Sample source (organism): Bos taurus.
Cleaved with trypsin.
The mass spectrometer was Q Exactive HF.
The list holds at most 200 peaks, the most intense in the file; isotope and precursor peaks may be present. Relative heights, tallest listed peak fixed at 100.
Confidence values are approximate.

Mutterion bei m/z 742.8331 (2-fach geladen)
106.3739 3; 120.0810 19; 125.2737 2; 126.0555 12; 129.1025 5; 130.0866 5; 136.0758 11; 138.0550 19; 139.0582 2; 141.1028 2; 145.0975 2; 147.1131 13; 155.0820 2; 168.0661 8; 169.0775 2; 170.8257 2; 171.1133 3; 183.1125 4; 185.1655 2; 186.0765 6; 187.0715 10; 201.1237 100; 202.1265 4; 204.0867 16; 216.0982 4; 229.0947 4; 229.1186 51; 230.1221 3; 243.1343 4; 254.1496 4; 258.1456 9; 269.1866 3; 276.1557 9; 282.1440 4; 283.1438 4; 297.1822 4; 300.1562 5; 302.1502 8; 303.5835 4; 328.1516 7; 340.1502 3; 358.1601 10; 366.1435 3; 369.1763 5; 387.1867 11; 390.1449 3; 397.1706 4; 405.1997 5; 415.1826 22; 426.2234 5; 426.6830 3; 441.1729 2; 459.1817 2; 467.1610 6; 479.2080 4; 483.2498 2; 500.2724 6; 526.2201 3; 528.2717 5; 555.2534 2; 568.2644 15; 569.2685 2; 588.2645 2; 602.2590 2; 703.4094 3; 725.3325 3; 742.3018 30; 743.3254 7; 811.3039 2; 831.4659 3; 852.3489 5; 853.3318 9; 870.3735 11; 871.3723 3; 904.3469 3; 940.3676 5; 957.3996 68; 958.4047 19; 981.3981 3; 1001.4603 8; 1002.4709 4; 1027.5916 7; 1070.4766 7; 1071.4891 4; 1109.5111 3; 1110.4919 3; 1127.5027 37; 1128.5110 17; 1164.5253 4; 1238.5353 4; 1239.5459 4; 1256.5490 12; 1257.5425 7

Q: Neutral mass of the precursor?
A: Using (m/z − 1.00728) × 2, the mass is 1483.652 Da.

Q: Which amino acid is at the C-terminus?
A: Residue: lysine (K).

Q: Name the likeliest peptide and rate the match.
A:
1. DLEGLSQC[Propionamide]YEEK: confident, 99%

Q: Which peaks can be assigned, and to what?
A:
mz,ion
129.1025,y1-H2O+
130.0866,y1-NH3+
136.0758,immonium Y
147.1131,y1+
171.1133,int. GL
187.0715,int. EG
201.1237,a2+
202.1265,a2+ isotope
229.1186,b2+
230.1221,b2+ isotope
243.1343,int. LE
258.1456,y2-H2O+
276.1557,y2+
282.1440,int. LEG-H2O
300.1562,int. LEG
340.1502,b3-H2O+
358.1601,b3+
387.1867,y3-H2O+
390.1449,int. SQC[Propionamide]
397.1706,b4-H2O+
405.1997,y3+
415.1826,b4+
426.6830,y6-H2O++
467.1610,int. C[Propionamide]YE
479.2080,y7++
500.2724,a5+
528.2717,b5+
555.2534,y9-H2O++
568.2644,y4+
569.2685,y4+ isotope
852.3489,y6-H2O+
853.3318,y6-NH3+
870.3735,y6+
871.3723,y6+ isotope
940.3676,y7-NH3+
957.3996,y7+
958.4047,y7+ isotope
1070.4766,y8+
1071.4891,y8+ isotope
1109.5111,y9-H2O+
1110.4919,y9-NH3+
1127.5027,y9+
1128.5110,y9+ isotope
1238.5353,y10-H2O+
1239.5459,y10-H2O+ isotope
1256.5490,y10+
1257.5425,y10+ isotope
Another precursor seems to contribute: GGTGADPVQTVTGGLR [z=2] - b3+ 216.0982, b6+ 459.1817, y7+ 703.4094, y8+ 831.4659, y10+ 1027.5916